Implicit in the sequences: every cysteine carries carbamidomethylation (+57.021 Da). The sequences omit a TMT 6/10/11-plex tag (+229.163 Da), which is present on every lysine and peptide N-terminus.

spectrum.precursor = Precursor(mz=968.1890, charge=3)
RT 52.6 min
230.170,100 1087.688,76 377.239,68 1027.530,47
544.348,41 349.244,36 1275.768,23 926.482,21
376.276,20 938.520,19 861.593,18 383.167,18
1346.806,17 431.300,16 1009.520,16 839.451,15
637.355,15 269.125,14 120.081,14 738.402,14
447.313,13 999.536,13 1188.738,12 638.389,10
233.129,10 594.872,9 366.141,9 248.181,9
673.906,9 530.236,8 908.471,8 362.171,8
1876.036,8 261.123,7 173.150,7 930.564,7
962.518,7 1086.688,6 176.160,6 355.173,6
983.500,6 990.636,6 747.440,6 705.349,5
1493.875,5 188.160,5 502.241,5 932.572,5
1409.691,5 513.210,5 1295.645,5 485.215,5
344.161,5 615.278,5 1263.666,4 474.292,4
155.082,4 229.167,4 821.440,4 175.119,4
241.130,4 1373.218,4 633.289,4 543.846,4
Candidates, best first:
1. FPYTTSTPGNNFASTPEGKAK 99%
Modifications: only the fixed ones
Molecular formula: C123[13C]12H207N28[15N]3O39
Mass error: -1.0 ppm
Share of listed intensity explained: 87%
Cleavages seen: 17 of 20
Matched peaks: y1 = 376.276, y2 = 447.313, y4 = 861.593, y4²⁺ = 431.300, y5 = 990.636, y6 = 1087.688, y6²⁺ = 544.348, y7 = 1188.738, y7²⁺ = 594.872, y8 = 1275.768, y8²⁺ = 638.389, y9 = 1346.806, y9²⁺ = 673.906, y10 = 1493.875, y10²⁺ = 747.440, y14 = 1876.036, y14²⁺ = 938.520, y20²⁺ = 1263.666, b1 = 377.239, b2 = 474.292, b3 = 637.355, b4 = 738.402, b5 = 839.451, b6 = 926.482, b7 = 1027.530, b10 = 1295.645, b11 = 1409.691, b5-H2O = 821.440, b6-H2O = 908.471, b7-H2O = 1009.520, a1 = 349.244, a7 = 999.536, precursor-NH3³⁺ = 962.518, int PG = 155.082, int PY-CO = 233.129, int PY = 261.123, int PGN = 269.125, int PYT-H2O = 344.161, int PYT = 362.171, int PGNN = 383.167, int PGNNF = 530.236, imm F = 120.081, intact tag = 230.170

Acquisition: Sample source (organism): Synechococcus elongatus PCC 7942 = FACHB-805. Protein pellets digested with trypsin in ammonium bicarbonate/trifluoroethanol after TCEP/iodoacetamide; C18 StageTip cleanup; TMT labelling, pooled, SepPak cleanup; nanoLC C18 125 min gradient; Q Exactive HF-X, top-10 HCD. Experimental condition: strain: PCC 7942. Enzymatic digestion was performed using trypsin.